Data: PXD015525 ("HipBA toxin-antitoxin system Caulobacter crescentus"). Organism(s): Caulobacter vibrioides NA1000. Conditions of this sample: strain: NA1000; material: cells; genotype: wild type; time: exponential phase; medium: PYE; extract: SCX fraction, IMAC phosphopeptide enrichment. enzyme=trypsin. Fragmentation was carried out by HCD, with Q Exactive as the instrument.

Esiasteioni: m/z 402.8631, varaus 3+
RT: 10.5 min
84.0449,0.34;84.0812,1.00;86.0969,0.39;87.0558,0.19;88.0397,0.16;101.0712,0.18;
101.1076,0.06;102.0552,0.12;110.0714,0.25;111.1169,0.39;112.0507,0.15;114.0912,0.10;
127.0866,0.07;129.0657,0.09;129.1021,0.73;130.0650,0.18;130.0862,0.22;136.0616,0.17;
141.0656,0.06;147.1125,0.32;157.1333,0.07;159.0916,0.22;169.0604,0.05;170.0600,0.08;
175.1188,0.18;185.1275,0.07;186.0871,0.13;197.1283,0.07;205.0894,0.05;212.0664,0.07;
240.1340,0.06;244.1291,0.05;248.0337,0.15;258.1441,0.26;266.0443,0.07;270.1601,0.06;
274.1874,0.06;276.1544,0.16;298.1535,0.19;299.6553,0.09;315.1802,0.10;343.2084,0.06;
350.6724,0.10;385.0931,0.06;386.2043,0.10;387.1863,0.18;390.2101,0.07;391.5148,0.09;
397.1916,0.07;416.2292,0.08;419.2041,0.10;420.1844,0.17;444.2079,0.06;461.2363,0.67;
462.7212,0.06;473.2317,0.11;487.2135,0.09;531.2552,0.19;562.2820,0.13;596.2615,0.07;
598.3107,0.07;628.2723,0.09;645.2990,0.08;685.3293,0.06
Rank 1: KWTDNTGQEK - 99%
Molecular formula: C51H79N15O19; Calculated mass: 1205.5677 Da; Mass error: -0.2 ppm; Share of listed intensity explained: 58%; Bonds covered: 7 of 9; Species: Caulobacter vibrioides
Fragment matches:
84.0449,0.34 = imm E-H2O;84.0812,1.00 = imm K-NH3;86.0969,0.39 = ?;87.0558,0.19 = imm N;88.0397,0.16 = imm D;101.0712,0.18 = imm Q;
101.1076,0.06 = a1;102.0552,0.12 = imm E;110.0714,0.25 = ?;111.1169,0.39 = ?;112.0507,0.15 = ?;114.0912,0.10 = ?;
127.0866,0.07 = ?;129.0657,0.09 = ?;129.1021,0.73 = y1-H2O;130.0650,0.18 = ?;130.0862,0.22 = y1-NH3;136.0616,0.17 = ?;
141.0656,0.06 = ?;147.1125,0.32 = y1;157.1333,0.07 = ?;159.0916,0.22 = imm W;169.0604,0.05 = ?;170.0600,0.08 = ?;
175.1188,0.18 = ?;185.1275,0.07 = ?;186.0871,0.13 = ?;197.1283,0.07 = ?;205.0894,0.05 = ?;212.0664,0.07 = ?;
240.1340,0.06 = ?;244.1291,0.05 = ?;248.0337,0.15 = ?;258.1441,0.26 = y2-H2O;266.0443,0.07 = ?;270.1601,0.06 = ?;
274.1874,0.06 = ?;276.1544,0.16 = y2;298.1535,0.19 = b2-NH3;299.6553,0.09 = ?;315.1802,0.10 = b2;343.2084,0.06 = ?;
350.6724,0.10 = ?;385.0931,0.06 = ?;386.2043,0.10 = y3-H2O;387.1863,0.18 = y3-NH3;390.2101,0.07 = ?;391.5148,0.09 = ?;
397.1916,0.07 = prec-NH3+++;416.2292,0.08 = b3;419.2041,0.10 = ?;420.1844,0.17 = ?;444.2079,0.06 = y4-NH3;461.2363,0.67 = y4;
462.7212,0.06 = ?;473.2317,0.11 = ?;487.2135,0.09 = ?;531.2552,0.19 = b4;562.2820,0.13 = y5;596.2615,0.07 = ?;
598.3107,0.07 = ?;628.2723,0.09 = b5-NH3;645.2990,0.08 = b5;685.3293,0.06 = ?